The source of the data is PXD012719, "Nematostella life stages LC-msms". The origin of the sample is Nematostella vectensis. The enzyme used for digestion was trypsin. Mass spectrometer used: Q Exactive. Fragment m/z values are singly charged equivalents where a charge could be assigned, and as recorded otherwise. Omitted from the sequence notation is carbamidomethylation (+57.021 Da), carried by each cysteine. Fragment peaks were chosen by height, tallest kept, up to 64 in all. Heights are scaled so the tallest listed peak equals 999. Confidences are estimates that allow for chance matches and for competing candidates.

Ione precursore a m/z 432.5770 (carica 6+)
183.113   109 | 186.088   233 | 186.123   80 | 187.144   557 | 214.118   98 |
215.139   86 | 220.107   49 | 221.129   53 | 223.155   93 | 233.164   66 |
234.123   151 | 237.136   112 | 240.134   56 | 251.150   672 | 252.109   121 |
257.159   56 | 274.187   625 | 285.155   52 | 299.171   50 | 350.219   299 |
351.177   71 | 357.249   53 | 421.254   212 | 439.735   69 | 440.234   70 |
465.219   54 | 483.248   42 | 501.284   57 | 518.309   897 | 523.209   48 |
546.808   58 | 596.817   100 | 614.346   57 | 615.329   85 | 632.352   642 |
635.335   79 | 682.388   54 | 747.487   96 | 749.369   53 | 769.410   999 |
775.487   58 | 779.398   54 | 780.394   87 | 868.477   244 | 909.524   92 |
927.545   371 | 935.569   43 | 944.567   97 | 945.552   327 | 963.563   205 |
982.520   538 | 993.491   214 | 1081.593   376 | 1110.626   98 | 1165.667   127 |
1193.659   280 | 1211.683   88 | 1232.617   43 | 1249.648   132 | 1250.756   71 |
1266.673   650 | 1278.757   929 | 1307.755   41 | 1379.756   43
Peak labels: 186.088 internal GQ | 186.123 internal VN-CO | 187.144 internal TL-CO | 214.118 internal VN | 215.139 internal TL | 223.155 a2 | 237.136 internal HV | 251.150 b2 | 252.109 internal HN | 257.159 y2-NH3 | 274.187 y2 | 285.155 internal GQV | 299.171 internal LGQ | 350.219 b3 | 351.177 internal NVH | 421.254 y3 | 465.219 internal NVHN | 483.248 y8-NH3²⁺ | 501.284 y4-NH3 | 518.309 y4 | 596.817 y10-NH3²⁺ | 615.329 y5-NH3 | 632.352 y5 | 682.388 b13-H2O²⁺ | 747.487 a7 | 769.410 y6 | 775.487 b7 | 868.477 y7 | 935.569 a9 | 945.552 b9-H2O | 963.563 b9 | 982.520 y8 | 1081.593 y9 | 1110.626 b10 | 1193.659 b11-H2O | 1211.683 b11 | 1249.648 y11-NH3 | 1266.673 y11 | 1379.756 y12
Leading candidate: LHVKPSISTFTLGQVNVHNPFVR, probability 99%
Modifications: none
Monoisotopic mass: 2589.4180 Da
Precursor mass error: +0.1 ppm
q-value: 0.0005
Source protein: Vitellogenin (NEMVEDRAFT_v1g205229, A7S177)
Neutral mass: 2589.418 Da